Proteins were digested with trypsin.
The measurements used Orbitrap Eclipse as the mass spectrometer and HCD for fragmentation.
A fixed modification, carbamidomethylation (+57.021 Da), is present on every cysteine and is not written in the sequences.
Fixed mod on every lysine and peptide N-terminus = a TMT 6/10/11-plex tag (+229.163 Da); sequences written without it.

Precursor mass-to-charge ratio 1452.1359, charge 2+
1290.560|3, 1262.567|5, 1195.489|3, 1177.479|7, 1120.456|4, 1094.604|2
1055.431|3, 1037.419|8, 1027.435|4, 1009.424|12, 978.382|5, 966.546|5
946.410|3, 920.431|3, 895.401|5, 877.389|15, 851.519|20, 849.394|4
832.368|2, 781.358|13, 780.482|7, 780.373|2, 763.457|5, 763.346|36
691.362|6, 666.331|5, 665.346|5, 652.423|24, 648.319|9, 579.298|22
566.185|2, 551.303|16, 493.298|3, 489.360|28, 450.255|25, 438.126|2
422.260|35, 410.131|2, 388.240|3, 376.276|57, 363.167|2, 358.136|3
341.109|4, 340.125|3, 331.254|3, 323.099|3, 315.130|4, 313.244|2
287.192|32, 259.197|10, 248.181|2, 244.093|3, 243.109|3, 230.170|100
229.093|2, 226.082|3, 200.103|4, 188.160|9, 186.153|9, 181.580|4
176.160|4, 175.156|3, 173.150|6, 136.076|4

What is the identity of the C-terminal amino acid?
Lysine, symbol K.

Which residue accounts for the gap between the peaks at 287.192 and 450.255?
A residue mass of 163.063, that of tyrosine (Y), matches the observed gap of 163.063.

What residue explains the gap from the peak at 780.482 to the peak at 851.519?
With a residue mass of 71.037, alanine (A) matches the gap of 71.037.

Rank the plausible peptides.
GYES[+79.9663]DNCM[+15.9949]GLENNQDAQYLK (99%)

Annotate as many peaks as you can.
230.170 (cleaved tag), 376.276 (y1+), 763.346 (b5-H3PO4+), 422.260 (a2+), 287.192 (b1+), 489.360 (y2+), 450.255 (b2+), 652.423 (y3+), 579.298 (b3+), 851.519 (y5+), 551.303 (a3+), 877.389 (b6-H3PO4+), 259.197 (a1+), 648.319 (b4-H3PO4+), 1037.419 (b7-H3PO4+), 780.482 (y4+), 966.546 (y6+), 763.457 (y4-NH3+), 136.076 (imm. Y), 200.103 (internal-AQ), 315.130 (internal-QDA), 226.082 (internal-EN-H2O), 358.136 (internal-ENN), 340.125 (internal-ENN-H2O), 244.093 (internal-EN), 243.109 (internal-NQ), 363.167 (internal-AQY), 229.093 (internal-NN), 1094.604 (y7+)

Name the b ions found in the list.
b1, b2 and b3.

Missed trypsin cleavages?
No site was missed.